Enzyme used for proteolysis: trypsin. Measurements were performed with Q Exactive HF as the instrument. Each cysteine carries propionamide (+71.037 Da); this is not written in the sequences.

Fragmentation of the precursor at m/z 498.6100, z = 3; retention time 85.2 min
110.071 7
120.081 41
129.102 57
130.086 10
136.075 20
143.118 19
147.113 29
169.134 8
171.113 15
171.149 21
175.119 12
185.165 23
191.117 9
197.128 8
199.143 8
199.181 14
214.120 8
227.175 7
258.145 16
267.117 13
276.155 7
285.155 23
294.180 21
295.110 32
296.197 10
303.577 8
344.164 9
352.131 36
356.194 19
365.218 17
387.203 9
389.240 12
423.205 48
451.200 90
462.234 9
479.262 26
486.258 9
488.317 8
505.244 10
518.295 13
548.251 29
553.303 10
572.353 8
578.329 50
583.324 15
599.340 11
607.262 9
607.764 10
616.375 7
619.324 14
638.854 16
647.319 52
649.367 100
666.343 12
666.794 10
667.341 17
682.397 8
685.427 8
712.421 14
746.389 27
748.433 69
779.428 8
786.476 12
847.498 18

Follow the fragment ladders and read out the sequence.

Precursor m/z 498.6100 at 3+ works out to 1492.808 Da neutral mass.

y series (read from the C-terminus; start 19.018, water plus a proton):
y1 147.113: +128.095 = K
y2 294.180: +147.067 = F
y3 365.218: +71.038 = A
y4 479.262: +114.044 = N
y5 578.329: +99.067 = V
y6 649.367: +71.038 = A
y7 748.433: +99.066 = V
y8 847.498: +99.065 = V
Subtracting the last y ion from MH+: 646.32 = a stretch of undetermined residues

Take a proton (1.007) as the start and read the b series from the N-terminus:
b2 295.110: +294.103 = a gap that may be F + M(+15.99), or M + Y (this step gives no order)
b3 352.131: +57.021 = G
b4 451.200: +99.069 = V
b5 548.251: +97.051 = P
b6 647.319: +99.068 = V
b7 746.389: +99.070 = V

Partial sequence: <294.103>GVPVVVAVNAFK.

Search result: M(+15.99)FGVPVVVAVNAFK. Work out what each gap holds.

The gap of 294.103 is M(+15.99)F, calculated 294.104.
Total: 1492.811 Da calculated, 1492.808 Da from the precursor.

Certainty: firm, 99%
Fragment ions:
- 120.081: imm F
- 129.102: y(1)-H2O+
- 130.086: y(1)-NH3+
- 143.118: int. VA-CO
- 147.113: y(1)+
- 169.134: int. VP-CO
- 171.113: int. VA
- 171.149: int. VV-CO
- 197.128: int. VP
- 199.143: int. VV
- 214.120: int. VN
- 267.117: a(2)+
- 285.155: int. AVN
- 294.180: y(2)+
- 295.110: b(2)+
- 296.197: int. VPV
- 352.131: b(3)+
- 356.194: int. AVNA
- 365.218: y(3)+
- 387.203: b(4)-CH4SO+
- 423.205: a(4)+
- 451.200: b(4)+
- 462.234: y(4)-NH3+
- 479.262: y(4)+
- 548.251: b(5)+
- 578.329: y(5)+
- 583.324: b(6)-CH4SO+
- 619.324: a(6)+
- 647.319: b(6)+
- 649.367: y(6)+
- 746.389: b(7)+
- 748.433: y(7)+
- 847.498: y(8)+